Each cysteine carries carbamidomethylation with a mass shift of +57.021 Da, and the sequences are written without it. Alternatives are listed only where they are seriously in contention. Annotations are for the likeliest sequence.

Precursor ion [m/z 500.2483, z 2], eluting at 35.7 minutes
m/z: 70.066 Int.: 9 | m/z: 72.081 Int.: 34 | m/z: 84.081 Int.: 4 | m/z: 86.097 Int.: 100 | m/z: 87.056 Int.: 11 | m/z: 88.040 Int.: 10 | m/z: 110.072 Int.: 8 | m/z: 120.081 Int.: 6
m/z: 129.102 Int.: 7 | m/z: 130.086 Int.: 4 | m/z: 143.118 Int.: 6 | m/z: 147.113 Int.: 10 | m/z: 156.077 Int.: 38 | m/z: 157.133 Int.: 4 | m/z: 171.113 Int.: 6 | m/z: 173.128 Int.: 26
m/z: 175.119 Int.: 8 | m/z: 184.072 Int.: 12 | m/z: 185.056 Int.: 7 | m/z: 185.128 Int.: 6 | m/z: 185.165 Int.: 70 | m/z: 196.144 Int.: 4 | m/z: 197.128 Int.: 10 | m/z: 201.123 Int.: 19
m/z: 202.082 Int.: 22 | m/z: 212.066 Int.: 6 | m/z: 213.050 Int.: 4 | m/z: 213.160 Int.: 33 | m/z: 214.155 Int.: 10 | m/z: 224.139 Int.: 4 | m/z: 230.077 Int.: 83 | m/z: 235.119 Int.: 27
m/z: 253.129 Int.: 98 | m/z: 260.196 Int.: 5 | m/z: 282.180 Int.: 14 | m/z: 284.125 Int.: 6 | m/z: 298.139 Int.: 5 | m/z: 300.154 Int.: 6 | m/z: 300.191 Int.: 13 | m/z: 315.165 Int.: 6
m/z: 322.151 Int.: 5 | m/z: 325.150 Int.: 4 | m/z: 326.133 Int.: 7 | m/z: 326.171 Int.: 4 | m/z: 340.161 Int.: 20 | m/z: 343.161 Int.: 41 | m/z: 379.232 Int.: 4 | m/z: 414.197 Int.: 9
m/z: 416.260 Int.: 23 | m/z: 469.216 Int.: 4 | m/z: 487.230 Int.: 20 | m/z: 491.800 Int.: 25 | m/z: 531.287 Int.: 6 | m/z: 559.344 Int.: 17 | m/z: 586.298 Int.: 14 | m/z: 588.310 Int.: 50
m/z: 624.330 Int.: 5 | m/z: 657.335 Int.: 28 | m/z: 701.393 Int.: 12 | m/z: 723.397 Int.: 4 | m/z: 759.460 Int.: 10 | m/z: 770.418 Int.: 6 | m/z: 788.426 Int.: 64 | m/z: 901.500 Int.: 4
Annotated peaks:
m/z 156.08: y1
m/z 253.13: y2
m/z 340.16: y3
m/z 487.23: y4
m/z 586.30: y5
m/z 657.34: y6
m/z 770.42: y7
m/z 230.08: b2
m/z 343.16: b3
m/z 414.20: b4
m/z 235.12: y2-H2O
m/z 322.15: y3-H2O
m/z 469.22: y4-H2O
m/z 212.07: b2-H2O
m/z 213.05: b2-NH3
m/z 325.15: b3-H2O
m/z 326.13: b3-NH3
m/z 87.06: a1
m/z 202.08: a2
m/z 315.17: a3
m/z 143.12: AV-CO internal
m/z 157.13: IA-CO internal
m/z 171.11: AV internal
m/z 185.13: IA internal
m/z 300.15: DIA internal
m/z 70.07: imm P
m/z 72.08: imm V
m/z 86.10: imm L/I
m/z 88.04: imm D
m/z 110.07: imm H
m/z 120.08: imm F
Likeliest peptide: NDIAVFSPH
Certainty: 0.99
Next best: none in contention
Formula: C45H66N12O14 | Intensity explained: 56% | Species: Psylliodes chrysocephalus | Precursor neutral mass: 998.482 Da | Specificity: one end was not made by the enzyme | Residues the ladder does not order: N1-D2

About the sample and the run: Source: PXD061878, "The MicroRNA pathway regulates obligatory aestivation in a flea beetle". The sample originates from Psylliodes chrysocephalus. Sample details: material: whole body, adult females (pool of 4). The protease used was trypsin. For these measurements the instrument was Q Exactive and fragmentation was done by HCD.